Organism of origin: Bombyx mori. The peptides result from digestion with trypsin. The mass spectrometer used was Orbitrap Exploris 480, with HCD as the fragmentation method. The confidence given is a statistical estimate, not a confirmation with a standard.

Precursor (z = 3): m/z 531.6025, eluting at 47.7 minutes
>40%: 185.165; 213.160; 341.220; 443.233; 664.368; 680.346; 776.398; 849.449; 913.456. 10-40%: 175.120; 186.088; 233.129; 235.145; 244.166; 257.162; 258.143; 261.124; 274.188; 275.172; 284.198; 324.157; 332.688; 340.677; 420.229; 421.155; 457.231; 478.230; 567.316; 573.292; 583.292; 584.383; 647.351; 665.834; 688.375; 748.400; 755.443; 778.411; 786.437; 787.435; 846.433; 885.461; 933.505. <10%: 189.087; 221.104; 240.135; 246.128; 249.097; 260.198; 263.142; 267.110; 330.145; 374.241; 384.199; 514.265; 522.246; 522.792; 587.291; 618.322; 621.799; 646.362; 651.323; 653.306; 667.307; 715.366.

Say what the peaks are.
235.15 a2, 260.20 y2, 263.14 b2, 340.68 y5^2+, 420.23 y3, 421.16 int PYC(cam), 457.23 b7^2+, 514.27 int LRDE, 583.29 y4, 587.29 b9^2+, 647.35 b5, 665.83 y10^2+, 667.31 b10^2+, 680.35 y5, 715.37 y11^2+, 748.40 a6, 776.40 b6, 885.46 a7, 913.46 b7

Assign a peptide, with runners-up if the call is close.
- YVLRDEHPYC(cam)IK, 99%
Apparently also in the isolation window: VLANPPEPPK/2 at m/z 531.30, with 213.16 b2, 244.17 y2, 284.20 b3, 341.22 y3, 567.32 y5, 664.37 y6, 778.41 y7, 849.45 y8